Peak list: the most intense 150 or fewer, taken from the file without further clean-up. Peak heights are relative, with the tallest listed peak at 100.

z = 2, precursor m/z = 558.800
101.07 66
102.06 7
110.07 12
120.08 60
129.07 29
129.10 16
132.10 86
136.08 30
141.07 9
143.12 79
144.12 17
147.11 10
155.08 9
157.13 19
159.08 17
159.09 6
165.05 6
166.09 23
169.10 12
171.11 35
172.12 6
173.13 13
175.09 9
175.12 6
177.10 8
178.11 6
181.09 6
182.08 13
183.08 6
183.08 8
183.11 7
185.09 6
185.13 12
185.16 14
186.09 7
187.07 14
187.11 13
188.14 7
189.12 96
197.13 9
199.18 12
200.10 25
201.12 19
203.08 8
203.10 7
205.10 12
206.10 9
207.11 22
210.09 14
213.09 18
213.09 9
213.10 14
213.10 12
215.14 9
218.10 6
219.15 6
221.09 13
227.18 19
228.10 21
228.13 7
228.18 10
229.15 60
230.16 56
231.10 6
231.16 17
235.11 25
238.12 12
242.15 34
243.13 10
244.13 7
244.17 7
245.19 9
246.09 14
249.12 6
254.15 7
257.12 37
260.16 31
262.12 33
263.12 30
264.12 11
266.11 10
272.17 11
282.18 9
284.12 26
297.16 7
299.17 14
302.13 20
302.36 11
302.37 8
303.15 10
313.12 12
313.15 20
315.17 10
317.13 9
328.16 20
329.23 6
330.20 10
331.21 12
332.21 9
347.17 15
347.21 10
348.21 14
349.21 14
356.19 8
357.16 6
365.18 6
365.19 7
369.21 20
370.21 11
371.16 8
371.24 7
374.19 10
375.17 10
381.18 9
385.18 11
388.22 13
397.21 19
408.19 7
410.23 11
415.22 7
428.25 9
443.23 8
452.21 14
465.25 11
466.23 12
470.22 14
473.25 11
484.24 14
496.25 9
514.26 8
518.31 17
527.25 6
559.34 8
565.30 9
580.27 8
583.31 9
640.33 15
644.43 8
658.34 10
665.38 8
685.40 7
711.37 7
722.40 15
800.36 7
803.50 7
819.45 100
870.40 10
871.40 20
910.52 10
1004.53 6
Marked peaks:
ion	m/z
y1	132.10
y2	189.12
y3	260.16
y4	388.22
b2	231.10
b3	302.13
b4	415.22
b7	658.34
y2-H2O	171.11
y3-H2O	242.15
y4-H2O	370.21
b2-H2O	213.09
b3-H2O	284.12
b4-H2O	397.21
b5-H2O	484.24
b6-H2O	583.31
b7-H2O	640.33
b8-H2O	711.37
a1	102.06
a2	203.10
immonium Q	101.07
y2-H2O 13C	172.12
Matches: {"ETALSVGAQAGL": "99%"}
Modifications: none
Elemental formula: C47H81N13O18
Protein match: DotC (dotC, A0A128XJK1)
Protein positions: 61-72
Species: Legionella pneumophila
Termini: one end was not made by the enzyme
Order not fixed by the main ion series: E1-T2, S5-G7

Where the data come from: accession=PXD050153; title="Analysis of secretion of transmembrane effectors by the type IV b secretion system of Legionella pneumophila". The sample originates from Legionella pneumophila. Digest: trypsin. Instrument: Q Exactive (fragmentation by HCD).